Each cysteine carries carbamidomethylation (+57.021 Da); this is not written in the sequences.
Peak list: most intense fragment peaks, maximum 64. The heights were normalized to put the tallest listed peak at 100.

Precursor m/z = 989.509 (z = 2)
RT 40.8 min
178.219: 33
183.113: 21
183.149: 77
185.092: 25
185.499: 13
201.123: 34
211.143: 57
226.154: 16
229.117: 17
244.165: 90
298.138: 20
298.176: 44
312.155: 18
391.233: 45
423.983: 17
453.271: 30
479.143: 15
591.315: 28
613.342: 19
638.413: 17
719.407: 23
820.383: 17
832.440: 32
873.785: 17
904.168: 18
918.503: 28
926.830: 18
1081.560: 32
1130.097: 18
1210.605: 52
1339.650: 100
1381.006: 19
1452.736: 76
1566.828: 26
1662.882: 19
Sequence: EVSPIIEEYAQKAEFPK
Assignment confidence: 99%
Modified residues: none; Formula: C91H140N20O29; Monoisotopic mass: 1977.0095 Da; Backbone bonds with an ion: 11 of 16; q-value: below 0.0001; Observed mass: 1977.003 Da
Assigned peaks: 1339.650 y11; 244.165 y2; 183.149 internal PI-CO; 1452.736 y12; 211.143 internal PI; 1210.605 y10; 391.233 y3; 298.176 internal SPI; 201.123 a2; 1081.560 y9; 453.271 internal PIIE; 591.315 y5; 918.503 y8; 185.092 internal SP; 719.407 y6; 298.138 b3-H2O; 1662.882 y14; 229.117 b2; 226.154 y2-H2O

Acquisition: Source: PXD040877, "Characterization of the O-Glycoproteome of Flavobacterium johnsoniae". organism=Flavobacterium johnsoniae UW101. Experimental condition: strain: UW101; extract: SDS-PAGE gel bands, trypsin digest. Digestion was done with trypsin. Data acquired on Orbitrap Fusion Lumos.